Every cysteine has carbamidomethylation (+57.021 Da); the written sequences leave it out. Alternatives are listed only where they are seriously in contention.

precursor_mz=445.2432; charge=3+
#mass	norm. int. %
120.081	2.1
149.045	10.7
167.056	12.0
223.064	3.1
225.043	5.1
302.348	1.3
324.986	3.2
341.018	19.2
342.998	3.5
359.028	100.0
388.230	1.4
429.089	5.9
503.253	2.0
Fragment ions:
mz,ion
388.23,y4
503.25,y5
120.08,imm. F
Interpretation: DKLEVFVDGGVR (0.60)

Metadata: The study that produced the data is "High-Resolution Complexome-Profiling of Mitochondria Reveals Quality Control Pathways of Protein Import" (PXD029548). The material is from Saccharomyces cerevisiae. Sample details: material: isolated mitochondria; extract: digitonin-solubilised protein complexes, blue native gel slice; fraction: gel slice 113. The proteins underwent trypsin digestion. Instrument for these spectra: Orbitrap Exploris 480.